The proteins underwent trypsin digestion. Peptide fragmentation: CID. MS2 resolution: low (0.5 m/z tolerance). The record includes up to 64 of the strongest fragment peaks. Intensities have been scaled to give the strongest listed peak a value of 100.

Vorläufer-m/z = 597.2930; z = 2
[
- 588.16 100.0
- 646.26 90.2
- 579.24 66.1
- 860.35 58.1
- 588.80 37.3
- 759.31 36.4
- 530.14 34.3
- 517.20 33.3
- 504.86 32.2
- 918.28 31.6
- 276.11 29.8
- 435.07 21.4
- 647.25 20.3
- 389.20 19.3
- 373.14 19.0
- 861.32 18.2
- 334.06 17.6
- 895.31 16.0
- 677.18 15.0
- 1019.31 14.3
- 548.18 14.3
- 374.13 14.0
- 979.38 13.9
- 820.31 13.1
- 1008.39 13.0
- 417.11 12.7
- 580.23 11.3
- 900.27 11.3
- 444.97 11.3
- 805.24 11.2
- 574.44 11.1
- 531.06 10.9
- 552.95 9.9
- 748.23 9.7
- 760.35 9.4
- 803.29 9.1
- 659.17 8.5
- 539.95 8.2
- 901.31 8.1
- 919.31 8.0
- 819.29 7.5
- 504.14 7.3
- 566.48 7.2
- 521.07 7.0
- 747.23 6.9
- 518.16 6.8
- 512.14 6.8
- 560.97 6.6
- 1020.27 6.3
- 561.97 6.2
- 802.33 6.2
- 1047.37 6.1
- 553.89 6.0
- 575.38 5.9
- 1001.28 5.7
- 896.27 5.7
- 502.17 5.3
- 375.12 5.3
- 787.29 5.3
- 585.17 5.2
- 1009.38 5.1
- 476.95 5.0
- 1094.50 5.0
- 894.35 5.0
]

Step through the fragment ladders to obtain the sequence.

Precursor at m/z 597.2930 and 2+, hence neutral mass 1192.571 Da.

y ions read from the C-terminal end; the starting point is water plus a proton (19.018):
y2 276.11: +257.09 = perhaps A + W, or C(+57.02) + P, or E + K/Q, or R + T (order unknown)
y3 389.20: +113.09 = L/I
y4 517.20: +128.00 = K/Q
y5 646.26: +129.06 = E
y6 759.31: +113.05 = L/I
y7 860.35: +101.04 = T
Final y -> MH+: 333.23 = perhaps F + W, or M(+15.99) + W (order unknown)

The b ladder begins at 1.007 (a proton) and is read from the N-terminus:
b2 334.06: +333.05 = perhaps F + W, or M(+15.99) + W (order unknown)
b3 435.07: +101.01 = T
b4 548.18: +113.11 = L/I
b5 677.18: +129.00 = E
b6 805.24: +128.06 = K/Q
b7 918.28: +113.04 = L/I
b8 1019.31: +101.03 = T
Interval from the last b ion to the full peptide (MH+ less H2O): 156.26 = R

From these steps alone: <gap 333.05>TLE(K/Q)LTR. Each L may be isoleucine.

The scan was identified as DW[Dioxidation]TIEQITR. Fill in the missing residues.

The gap of 333.05 is DW[Dioxidation], calculated 333.096.
The peptide's calculated mass is 1192.572 Da.

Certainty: fairly confident, 90%
Identified fragments:
| m/z | ion |
|---|---|
| 276.11 | y2 |
| 334.06 | b2 |
| 389.20 | y3 |
| 417.11 | b3-18 |
| 435.07 | b3 |
| 517.20 | y4 |
| 518.16 | y4+i |
| 530.14 | b4-18 |
| 531.06 | b4-18+i |
| 539.95 | y8(2+) |
| 548.18 | b4 |
| 588.16 | precursor-18(2+) |
| 646.26 | y5 |
| 647.25 | y5+i |
| 659.17 | b5-18 |
| 677.18 | b5 |
| 759.31 | y6 |
| 760.35 | y6+i |
| 787.29 | b6-18 |
| 805.24 | b6 |
| 860.35 | y7 |
| 861.32 | y7+i |
| 900.27 | b7-18 |
| 918.28 | b7 |
| 919.31 | b7+i |
| 1001.28 | b8-18 |
| 1019.31 | b8 |
| 1020.27 | b8+i |